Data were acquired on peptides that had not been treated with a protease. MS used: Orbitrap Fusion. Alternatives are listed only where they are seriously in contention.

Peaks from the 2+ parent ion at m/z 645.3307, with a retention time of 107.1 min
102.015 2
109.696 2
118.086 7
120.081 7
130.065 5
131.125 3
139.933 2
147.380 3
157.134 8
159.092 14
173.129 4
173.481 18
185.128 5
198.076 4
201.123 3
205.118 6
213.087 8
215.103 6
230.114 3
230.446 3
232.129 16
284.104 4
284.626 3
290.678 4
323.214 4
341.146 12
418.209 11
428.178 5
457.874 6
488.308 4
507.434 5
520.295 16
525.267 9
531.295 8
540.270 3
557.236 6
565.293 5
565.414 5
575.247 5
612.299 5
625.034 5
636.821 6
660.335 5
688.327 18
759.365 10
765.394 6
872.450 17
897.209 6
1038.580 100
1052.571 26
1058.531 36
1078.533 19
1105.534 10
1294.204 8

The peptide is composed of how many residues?
Number of residues: 11.

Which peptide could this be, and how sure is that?
1. ALPDQSFLWNV [99%]

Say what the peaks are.
118.086  y1+
120.081  immonium F
157.134  a2+
159.092  immonium W
185.128  b2+
215.103  y2-NH3+
232.129  y2+
341.146  PDQ internal
418.209  y3+
428.178  PDQS internal
525.267  b5+
531.295  y4+
575.247  PDQSF internal
612.299  b6+
636.821  p-NH3++
688.327  PDQSFL internal
759.365  b7+
765.394  y6+
872.450  b8+
1058.531  b9+
1105.534  y9+

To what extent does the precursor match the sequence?
The m/z should be 645.3299 in theory, so the error is +1.3 ppm.

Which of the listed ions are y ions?
y1, y2, y3, y4, y6 and y9.

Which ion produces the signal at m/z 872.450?
m/z: 872.450 | Ion: b8+ | Description: the first 8 residues (ALPDQSFL), charge 1+

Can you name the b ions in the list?
b2, b5, b6, b7, b8 and b9.